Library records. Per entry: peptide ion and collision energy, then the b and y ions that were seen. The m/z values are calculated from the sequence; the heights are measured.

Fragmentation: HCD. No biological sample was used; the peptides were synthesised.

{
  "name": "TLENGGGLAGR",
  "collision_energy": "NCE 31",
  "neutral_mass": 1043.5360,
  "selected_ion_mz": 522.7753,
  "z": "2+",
  "Mz": [175.119, 215.139, 232.140, 294.167, 303.178, 351.188, 416.262, 472.251, 473.283, 530.305, 572.267, 587.326, 629.289, 701.369, 830.411, 943.496],
  "h": [100, 21, 9, 4, 9, 5, 2, 6, 30, 1, 2, 19, 5, 31, 16, 2],
  "ion": ["y1", "b2", "y2", "y7++", "y3", "y8++", "y4", "y10++", "y5", "y6", "b6", "y7", "b7", "y8", "y9", "y10"]
}

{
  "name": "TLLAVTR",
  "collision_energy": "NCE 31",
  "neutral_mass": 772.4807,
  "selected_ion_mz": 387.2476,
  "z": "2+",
  "Mz": [175.119, 215.139, 276.167, 280.182, 328.223, 375.235, 399.260, 446.272, 498.329, 559.356, 672.440],
  "h": [33, 31, 3, 1, 6, 14, 1, 42, 1, 100, 5],
  "ion": ["y1", "b2", "y2", "y5++", "b3", "y3", "b4", "y4", "b5", "y5", "y6"]
}

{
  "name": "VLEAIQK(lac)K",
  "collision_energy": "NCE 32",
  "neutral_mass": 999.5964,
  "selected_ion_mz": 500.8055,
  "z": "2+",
  "Mz": [147.113, 213.160, 294.689, 342.202, 347.229, 394.729, 413.239, 451.271, 475.287, 526.324, 588.372, 659.409, 788.451, 901.535],
  "h": [40, 57, 4, 15, 31, 1, 6, 8, 17, 1, 20, 50, 100, 17],
  "ion": ["y1", "b2", "y4++", "b3", "y2", "y6++", "b4", "y7++", "y3", "b5", "y4", "y5", "y6", "y7"]
}

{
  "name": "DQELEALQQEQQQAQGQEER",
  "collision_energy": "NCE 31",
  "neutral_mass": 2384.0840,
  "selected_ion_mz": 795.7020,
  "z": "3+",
  "Mz": [175.119, 244.093, 304.162, 433.204, 473.223, 486.219, 561.263, 601.281, 615.262, 618.284, 686.299, 746.343, 793.861, 799.383, 817.380, 945.438, 1184.543, 1330.598, 1586.715],
  "h": [23, 100, 13, 9, 2, 3, 4, 5, 9, 28, 6, 18, 6, 7, 16, 15, 1, 4, 7],
  "ion": ["y1", "b2", "y2", "y3", "y8++", "b4", "y4", "y10++", "b5", "y5", "b6", "y6", "y13++", "b7", "y7", "y8", "b10", "y11", "y13"]
}

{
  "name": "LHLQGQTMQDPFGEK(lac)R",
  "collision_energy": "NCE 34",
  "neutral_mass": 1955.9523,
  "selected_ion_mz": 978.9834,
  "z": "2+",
  "Mz": [175.119, 251.150, 364.234, 375.235, 492.293, 504.278, 549.314, 561.299, 677.373, 805.420, 920.447, 922.441, 1048.506, 1152.547, 1179.546, 1280.594, 1408.653, 1465.674, 1593.733, 1706.817],
  "h": [13, 85, 37, 12, 5, 2, 3, 7, 3, 100, 7, 5, 6, 8, 8, 11, 4, 17, 14, 16],
  "ion": ["y1", "b2", "b3", "y2", "b4", "y3", "b5", "y4", "b6", "y6", "y7", "y15++", "y8", "b10", "y9", "y10", "y11", "y12", "y13", "y14"]
}

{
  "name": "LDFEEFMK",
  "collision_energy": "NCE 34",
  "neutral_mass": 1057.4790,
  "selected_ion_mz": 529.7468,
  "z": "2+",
  "Mz": [147.113, 229.118, 278.153, 425.222, 554.264, 683.307, 830.375, 945.402],
  "h": [46, 46, 36, 44, 38, 31, 89, 100],
  "ion": ["y1", "b2", "y2", "y3", "y4", "y5", "y6", "y7"]
}

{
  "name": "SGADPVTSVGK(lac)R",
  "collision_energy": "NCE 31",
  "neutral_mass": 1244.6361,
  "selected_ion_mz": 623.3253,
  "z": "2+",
  "Mz": [145.061, 175.119, 216.098, 331.125, 375.235, 428.178, 432.257, 458.267, 515.780, 531.325, 551.299, 579.809, 618.357, 715.326, 719.405, 814.394, 818.473, 915.526, 1071.532],
  "h": [33, 100, 49, 60, 43, 7, 38, 69, 10, 14, 36, 3, 43, 3, 44, 6, 21, 73, 3],
  "ion": ["b2", "y1", "b3", "b4", "y2", "b5", "y3", "y8++", "y9++", "y4", "y10++", "y11++", "y5", "b8", "y6", "b9", "y7", "y8", "b11"]
}

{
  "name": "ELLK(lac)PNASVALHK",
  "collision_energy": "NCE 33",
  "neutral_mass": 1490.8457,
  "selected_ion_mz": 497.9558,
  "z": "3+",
  "Mz": [147.113, 234.650, 243.134, 284.172, 327.700, 356.218, 363.219, 384.219, 397.256, 420.240, 468.293, 468.767, 556.334, 567.361, 568.825, 654.393, 725.430, 767.430, 839.473, 936.526],
  "h": [42, 4, 28, 71, 5, 3, 5, 2, 26, 3, 75, 100, 11, 50, 39, 58, 57, 4, 31, 96],
  "ion": ["y1", "y4++", "b2", "y2", "y6++", "b3", "y7++", "b6++", "y3", "y8++", "y4", "y9++", "b4", "y5", "y10++", "y6", "y7", "b6", "y8", "y9"]
}

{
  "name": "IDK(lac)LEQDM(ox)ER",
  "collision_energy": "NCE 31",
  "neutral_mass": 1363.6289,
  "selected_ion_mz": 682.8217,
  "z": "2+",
  "Mz": [175.119, 229.118, 304.162, 429.234, 451.197, 542.318, 566.224, 694.282, 823.325, 936.409, 1136.525, 1251.552],
  "h": [100, 45, 17, 56, 18, 10, 14, 19, 60, 57, 24, 11],
  "ion": ["y1", "b2", "y2", "b3", "y3", "b4", "y4", "y5", "y6", "y7", "y8", "y9"]
}

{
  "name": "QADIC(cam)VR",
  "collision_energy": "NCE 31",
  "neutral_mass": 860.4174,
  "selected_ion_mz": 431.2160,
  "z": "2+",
  "Mz": [175.119, 200.103, 274.155, 274.187, 315.130, 331.668, 367.187, 428.214, 434.218, 547.302, 588.245, 662.329, 687.313, 733.366],
  "h": [39, 7, 6, 22, 2, 1, 1, 1, 100, 32, 1, 52, 1, 14],
  "ion": ["y1", "b2", "y4++", "y2", "b3", "y5++", "y6++", "b4", "y3", "y4", "b5", "y5", "b6", "y6"]
}

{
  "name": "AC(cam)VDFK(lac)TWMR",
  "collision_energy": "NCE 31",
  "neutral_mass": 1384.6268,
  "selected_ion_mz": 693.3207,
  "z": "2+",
  "Mz": [175.119, 306.159, 397.205, 446.170, 470.739, 492.239, 528.253, 540.745, 577.787, 593.286, 793.355, 793.403, 894.403, 940.471, 1055.498, 1154.566, 1211.522],
  "h": [80, 14, 15, 2, 1, 23, 10, 2, 2, 30, 4, 50, 1, 60, 100, 70, 1],
  "ion": ["y1", "y2", "y5++", "b4", "y6++", "y3", "y7++", "b8++", "y8++", "y4", "b6", "y5", "b7", "y6", "y7", "y8", "b9"]
}

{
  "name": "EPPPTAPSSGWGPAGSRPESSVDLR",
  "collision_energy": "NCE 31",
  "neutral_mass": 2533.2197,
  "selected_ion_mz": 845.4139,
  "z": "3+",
  "Mz": [175.119, 227.103, 288.203, 295.169, 324.155, 403.230, 451.733, 502.298, 601.810, 676.362, 685.855, 690.346, 714.365, 807.405, 879.432, 921.431, 971.474, 1006.993, 1057.517, 1106.043, 1124.019, 1154.569],
  "h": [49, 20, 95, 1, 9, 1, 6, 5, 4, 10, 2, 3, 12, 4, 10, 1, 100, 32, 18, 10, 8, 28],
  "ion": ["y1", "b2", "y2", "y5++", "b3", "y3", "y8++", "y4", "y11++", "y6", "y13++", "b7", "y14++", "y15++", "y17++", "b10", "y19++", "y20++", "y21++", "y22++", "b23++", "y23++"]
}